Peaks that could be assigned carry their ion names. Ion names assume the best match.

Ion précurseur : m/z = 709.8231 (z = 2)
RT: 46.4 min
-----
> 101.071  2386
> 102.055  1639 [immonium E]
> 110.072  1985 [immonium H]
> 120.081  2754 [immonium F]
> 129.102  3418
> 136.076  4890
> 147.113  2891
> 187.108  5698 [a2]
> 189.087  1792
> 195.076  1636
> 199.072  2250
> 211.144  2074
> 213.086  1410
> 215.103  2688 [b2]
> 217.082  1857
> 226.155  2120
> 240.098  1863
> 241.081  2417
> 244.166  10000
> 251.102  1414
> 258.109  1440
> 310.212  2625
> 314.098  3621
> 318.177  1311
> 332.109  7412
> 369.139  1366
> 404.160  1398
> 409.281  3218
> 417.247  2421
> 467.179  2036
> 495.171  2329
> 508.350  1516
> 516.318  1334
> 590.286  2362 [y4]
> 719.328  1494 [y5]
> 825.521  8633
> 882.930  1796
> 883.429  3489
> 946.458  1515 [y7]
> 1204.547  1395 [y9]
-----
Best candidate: DVEENLEHMFR
Chance of being right: 90%
Next best: none
Molecular formula: C60H91N17O21S; Monoisotopic mass: 1417.6296 Da; Precursor mass error: +1.4 ppm; Matched intensity: 20%; Bond coverage: 4 of 10; Source protein: Cytoplasmic 60S subunit biogenesis factor REI1 (REI1, P38344); Protein positions: 175-185; Stretches of unproven order: D1-V2, N5-L6, H8-R11
Likely also present: DTDYVPIVVVGNK, 2+, precursor 709.88. Ions: y1 147.113, b2 217.082, y3 318.177, b3 332.109, y4 417.247, b4 495.171, y5 516.318, y8 825.521

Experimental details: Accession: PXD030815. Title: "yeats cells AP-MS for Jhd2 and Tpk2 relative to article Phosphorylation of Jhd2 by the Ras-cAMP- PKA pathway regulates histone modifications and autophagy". Organism: Saccharomyces cerevisiae. Conditions of this sample: material: affinity-purified protein complexes from cell lysate; medium: YPD rich medium; time: grown to OD600 1.0; extract: anti-FLAG or IgG bead affinity purification, on-bead trypsin digest. Protease used: trypsin. The peptide ions were fragmented by HCD; the mass spectrometer was Q Exactive HF.